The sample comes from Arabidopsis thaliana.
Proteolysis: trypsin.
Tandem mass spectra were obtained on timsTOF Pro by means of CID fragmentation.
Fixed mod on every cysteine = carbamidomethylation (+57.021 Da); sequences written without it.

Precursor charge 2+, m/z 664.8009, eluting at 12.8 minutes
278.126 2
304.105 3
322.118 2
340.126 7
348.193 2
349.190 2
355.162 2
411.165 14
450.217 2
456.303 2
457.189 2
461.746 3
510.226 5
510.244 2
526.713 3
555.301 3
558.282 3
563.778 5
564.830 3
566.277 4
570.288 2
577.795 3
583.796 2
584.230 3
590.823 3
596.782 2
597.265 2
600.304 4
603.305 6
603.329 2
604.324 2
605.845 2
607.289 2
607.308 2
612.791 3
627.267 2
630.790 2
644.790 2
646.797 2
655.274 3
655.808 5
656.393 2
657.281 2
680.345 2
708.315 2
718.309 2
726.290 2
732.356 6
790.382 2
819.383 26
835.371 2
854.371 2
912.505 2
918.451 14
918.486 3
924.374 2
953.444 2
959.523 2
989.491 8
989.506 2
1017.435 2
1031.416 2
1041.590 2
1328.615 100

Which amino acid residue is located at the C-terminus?
R = arginine.

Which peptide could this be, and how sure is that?
DSHAVSEHFSGR
Confidence in the match: very high

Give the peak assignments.
y5 603.305; y6 732.356; y7 819.383; y8 918.451; y9 989.491; y10++ 563.778; y11++ 607.289; b3 340.126; b4 411.165; b5 510.226; b6 597.265; b3-H2O 322.118; precursor-H2O++ 655.808; precursor 1328.615

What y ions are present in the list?
y5, y6, y7, y8, y9, y10 and y11.

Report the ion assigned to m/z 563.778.
For m/z 563.778, the assignment is y10++: the last 10 residues (HAVSEHFSGR), charge 2+.

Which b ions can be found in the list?
b3, b4, b5 and b6.